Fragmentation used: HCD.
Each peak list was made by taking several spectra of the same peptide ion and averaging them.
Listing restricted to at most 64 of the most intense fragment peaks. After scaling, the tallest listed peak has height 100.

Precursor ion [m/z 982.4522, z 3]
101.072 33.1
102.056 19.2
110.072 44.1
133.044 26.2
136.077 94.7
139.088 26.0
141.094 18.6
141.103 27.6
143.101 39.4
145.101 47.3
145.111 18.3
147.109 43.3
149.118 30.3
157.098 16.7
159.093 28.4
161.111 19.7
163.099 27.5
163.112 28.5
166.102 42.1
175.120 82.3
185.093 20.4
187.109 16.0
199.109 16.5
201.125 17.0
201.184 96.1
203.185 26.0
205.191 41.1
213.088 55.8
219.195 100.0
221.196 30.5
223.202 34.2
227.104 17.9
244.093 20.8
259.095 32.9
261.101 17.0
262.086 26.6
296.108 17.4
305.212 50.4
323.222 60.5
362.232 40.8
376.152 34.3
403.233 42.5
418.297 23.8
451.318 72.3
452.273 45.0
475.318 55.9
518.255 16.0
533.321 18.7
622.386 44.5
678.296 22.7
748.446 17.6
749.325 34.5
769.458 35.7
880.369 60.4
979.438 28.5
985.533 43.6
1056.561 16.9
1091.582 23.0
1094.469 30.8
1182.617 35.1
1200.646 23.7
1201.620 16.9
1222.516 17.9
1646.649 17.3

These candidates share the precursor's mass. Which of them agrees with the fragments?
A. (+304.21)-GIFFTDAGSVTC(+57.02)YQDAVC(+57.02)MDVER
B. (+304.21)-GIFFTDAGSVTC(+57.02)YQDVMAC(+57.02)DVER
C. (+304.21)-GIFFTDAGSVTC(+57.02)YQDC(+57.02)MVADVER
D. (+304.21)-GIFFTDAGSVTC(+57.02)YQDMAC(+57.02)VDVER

B
Matched b and y ions: 14 for A, 17 for B, 14 for C and 14 for D.

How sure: 99%
Assignments: y1 = 175.120, y3 = 403.233, y4 = 518.255, y5 = 678.296, y6 = 749.325, y7 = 880.369, y8 = 979.438, y9 = 1094.469, y10 = 1222.516, y13 = 1646.649, b1 = 362.232, b2 = 475.318, b3 = 622.386, b4 = 769.458, b6 = 985.533, b7 = 1056.561, b9 = 1200.646, b9-H2O = 1182.617, int. DAG = 244.093, Imm-Q = 101.072, Imm-E = 102.056, Imm-C(cam) = 133.044, Imm-Y = 136.077, tag ion = 305.212